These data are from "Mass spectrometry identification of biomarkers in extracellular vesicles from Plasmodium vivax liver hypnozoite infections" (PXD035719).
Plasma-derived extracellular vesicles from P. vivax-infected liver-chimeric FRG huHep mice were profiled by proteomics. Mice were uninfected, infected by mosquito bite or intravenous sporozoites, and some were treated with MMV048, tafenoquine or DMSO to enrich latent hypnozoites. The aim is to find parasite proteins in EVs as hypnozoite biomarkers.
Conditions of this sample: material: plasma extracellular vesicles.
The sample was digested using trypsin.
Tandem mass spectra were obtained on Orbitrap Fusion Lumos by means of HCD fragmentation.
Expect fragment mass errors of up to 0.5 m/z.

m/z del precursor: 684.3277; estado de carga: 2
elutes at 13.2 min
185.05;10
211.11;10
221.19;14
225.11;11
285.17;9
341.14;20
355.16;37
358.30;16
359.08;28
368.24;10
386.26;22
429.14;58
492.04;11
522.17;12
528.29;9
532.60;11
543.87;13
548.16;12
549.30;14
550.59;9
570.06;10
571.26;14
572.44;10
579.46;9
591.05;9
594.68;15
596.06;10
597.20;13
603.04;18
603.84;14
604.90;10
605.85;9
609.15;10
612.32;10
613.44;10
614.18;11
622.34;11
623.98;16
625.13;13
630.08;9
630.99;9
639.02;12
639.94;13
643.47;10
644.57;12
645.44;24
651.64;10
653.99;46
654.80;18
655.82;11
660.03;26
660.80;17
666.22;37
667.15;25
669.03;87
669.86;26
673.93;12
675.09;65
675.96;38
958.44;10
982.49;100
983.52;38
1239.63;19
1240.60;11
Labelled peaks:
ion	m/z
y8	982.49
y11	1239.63
b4	386.26
b4-18	368.24
a4	358.30
y8^2 or y4	492.04
prec-18^2	675.09
y8+i	983.52
y11+i	1240.60
Candidate: KGTVPTEM[Dioxidation]STER (90%)
Modified residues: dioxidation on M8; Chemical formula: C54H94N16O23S; Theoretical neutral mass: 1366.6398 Da; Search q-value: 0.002; Precursor neutral mass: 1366.641 Da